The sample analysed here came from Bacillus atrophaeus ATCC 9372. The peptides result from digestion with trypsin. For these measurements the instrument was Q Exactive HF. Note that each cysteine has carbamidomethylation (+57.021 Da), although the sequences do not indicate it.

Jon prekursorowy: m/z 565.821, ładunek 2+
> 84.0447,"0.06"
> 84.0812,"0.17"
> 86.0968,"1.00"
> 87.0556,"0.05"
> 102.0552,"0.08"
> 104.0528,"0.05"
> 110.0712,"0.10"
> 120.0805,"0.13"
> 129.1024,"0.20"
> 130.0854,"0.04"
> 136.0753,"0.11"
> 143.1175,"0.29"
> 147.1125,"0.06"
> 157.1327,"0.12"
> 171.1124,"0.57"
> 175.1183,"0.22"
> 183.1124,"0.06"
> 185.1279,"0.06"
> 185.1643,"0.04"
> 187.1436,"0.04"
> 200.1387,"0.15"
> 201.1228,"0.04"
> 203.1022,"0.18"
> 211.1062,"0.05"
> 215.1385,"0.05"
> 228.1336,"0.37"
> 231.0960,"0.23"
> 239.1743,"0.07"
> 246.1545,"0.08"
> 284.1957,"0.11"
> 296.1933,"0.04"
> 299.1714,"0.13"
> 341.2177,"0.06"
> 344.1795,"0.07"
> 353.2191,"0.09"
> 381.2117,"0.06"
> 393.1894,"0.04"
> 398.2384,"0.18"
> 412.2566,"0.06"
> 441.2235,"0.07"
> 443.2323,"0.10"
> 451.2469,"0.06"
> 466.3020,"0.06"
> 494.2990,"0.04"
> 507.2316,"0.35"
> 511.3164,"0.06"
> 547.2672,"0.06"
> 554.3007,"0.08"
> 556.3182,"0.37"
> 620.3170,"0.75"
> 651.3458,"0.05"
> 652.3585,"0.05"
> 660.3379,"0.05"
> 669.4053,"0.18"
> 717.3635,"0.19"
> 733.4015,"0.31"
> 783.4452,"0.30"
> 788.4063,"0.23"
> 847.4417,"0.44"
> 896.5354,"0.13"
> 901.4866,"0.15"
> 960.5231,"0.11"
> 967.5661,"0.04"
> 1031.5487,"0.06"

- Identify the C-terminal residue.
  Arginine, i.e. R.

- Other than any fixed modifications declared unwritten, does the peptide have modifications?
  Yes, the peptide has oxidation on M8.

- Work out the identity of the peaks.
  imm. L/I = 86.0968; imm. N = 87.0556; imm. M = 104.0528; a2 = 143.1175; internal AL-CO = 157.1327; b2 = 171.1124; y1 = 175.1183; internal AL = 185.1279; internal LN-CO = 200.1387; internal LN = 228.1336; y2 = 246.1545; b3 = 284.1957; internal ALN = 299.1714; internal LNI = 341.2177; b4-NH3 = 381.2117; y3 = 393.1894; b4 = 398.2384; internal ALNI = 412.2566; y4-CH4SO = 443.2323; b5-NH3 = 494.2990; y4 = 507.2316; b5 = 511.3164; y5-CH4SO = 556.3182; y5 = 620.3170; y6-CH4SO = 669.4053; y6 = 733.4015; y7-CH4SO = 783.4452; y7 = 847.4417; y8 = 960.5231; y9-CH4SO = 967.5661

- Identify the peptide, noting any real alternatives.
  VALNILNM[Oxidation]AR (99%)

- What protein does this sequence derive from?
  Acyl-CoA dehydrogenase (BATR1942_02810, A0ABM5LUK9), residues 254 to 263.

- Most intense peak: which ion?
  m/z 86.0968 corresponds to imm. L/I, i.e. the immonium ion of leucine or isoleucine.

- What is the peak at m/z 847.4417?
  You are looking at y7 at m/z 847.4417, which corresponds to the last 7 residues (NILNMAR), charge 1+.